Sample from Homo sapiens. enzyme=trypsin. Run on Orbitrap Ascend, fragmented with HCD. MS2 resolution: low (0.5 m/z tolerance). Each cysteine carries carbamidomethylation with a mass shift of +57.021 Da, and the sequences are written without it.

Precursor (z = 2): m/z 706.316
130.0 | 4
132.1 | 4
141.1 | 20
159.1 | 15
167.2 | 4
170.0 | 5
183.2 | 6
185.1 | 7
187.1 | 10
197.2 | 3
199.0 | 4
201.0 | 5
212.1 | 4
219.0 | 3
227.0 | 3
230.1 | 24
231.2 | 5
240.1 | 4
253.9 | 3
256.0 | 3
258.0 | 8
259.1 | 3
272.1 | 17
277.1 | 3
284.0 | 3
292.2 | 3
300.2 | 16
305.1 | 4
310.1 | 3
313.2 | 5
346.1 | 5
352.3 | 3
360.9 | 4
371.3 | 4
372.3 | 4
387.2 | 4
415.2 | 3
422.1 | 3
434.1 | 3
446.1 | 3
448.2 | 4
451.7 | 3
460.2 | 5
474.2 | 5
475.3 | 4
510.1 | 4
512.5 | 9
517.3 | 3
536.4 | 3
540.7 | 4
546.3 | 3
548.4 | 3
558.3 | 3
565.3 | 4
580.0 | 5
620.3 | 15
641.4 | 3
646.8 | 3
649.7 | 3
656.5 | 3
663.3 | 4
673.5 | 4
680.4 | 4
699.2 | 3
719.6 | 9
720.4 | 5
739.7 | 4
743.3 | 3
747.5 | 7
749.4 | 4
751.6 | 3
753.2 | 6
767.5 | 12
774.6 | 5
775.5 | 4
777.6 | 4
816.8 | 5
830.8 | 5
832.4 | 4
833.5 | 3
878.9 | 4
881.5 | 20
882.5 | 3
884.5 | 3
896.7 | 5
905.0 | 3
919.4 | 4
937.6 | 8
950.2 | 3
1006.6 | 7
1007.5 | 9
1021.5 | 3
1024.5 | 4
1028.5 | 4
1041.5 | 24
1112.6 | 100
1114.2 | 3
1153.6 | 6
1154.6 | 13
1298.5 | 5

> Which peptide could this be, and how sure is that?
LWACNFCFQR[+10.0083]
Confidence: 99%

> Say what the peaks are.
185.1	y1
313.2	y2
460.2	y3
620.3	y4
767.5	y5
881.5	y6
1041.5	y7
1112.6	y8
1298.5	y9
300.2	b2
371.3	b3
167.2	y1-H2O
272.1	a2
159.1	immonium W
882.5	y6 isotope

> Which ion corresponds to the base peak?
That peak, m/z 1112.6, is y8: the last 8 residues (ACNFCFQR), charge 1+.